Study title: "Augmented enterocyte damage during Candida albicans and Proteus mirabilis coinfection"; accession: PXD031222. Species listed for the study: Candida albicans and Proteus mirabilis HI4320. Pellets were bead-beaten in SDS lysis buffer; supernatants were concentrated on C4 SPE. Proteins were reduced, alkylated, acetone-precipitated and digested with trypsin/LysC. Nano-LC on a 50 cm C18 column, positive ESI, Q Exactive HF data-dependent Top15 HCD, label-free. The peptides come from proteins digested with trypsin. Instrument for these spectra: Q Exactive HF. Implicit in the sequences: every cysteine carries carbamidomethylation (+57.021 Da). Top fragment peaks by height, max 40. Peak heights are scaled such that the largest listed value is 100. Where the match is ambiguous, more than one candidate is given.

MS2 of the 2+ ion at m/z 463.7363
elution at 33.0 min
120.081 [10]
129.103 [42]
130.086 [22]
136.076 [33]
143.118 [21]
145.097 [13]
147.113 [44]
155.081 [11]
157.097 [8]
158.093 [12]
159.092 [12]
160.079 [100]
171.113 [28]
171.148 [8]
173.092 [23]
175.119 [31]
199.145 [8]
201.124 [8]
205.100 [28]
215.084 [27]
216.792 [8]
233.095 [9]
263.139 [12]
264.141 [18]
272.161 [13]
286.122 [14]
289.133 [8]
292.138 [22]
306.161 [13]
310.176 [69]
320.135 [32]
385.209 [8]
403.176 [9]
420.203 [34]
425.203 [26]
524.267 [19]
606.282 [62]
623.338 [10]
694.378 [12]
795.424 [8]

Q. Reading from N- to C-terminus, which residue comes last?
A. It is lysine (K).

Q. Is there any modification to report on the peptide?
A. No.

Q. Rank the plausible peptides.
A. MTAVVDYK
Confidence: near certain, 99%
Could also be: n/a

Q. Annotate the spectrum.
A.
  129.10 y1-H2O
  130.09 y1-NH3
  136.08 Imm-Y
  147.11 y1
  205.10 a2
  215.08 b2-H2O
  233.10 b2
  272.16 TAV internal
  286.12 b3-H2O
  310.18 y2
  385.21 AVVD internal
  425.20 y3
  524.27 y4
  623.34 y5
  694.38 y6
  795.42 y7

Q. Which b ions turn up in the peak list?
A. b2.

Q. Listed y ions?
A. y1, y2, y3, y4, y5, y6 and y7.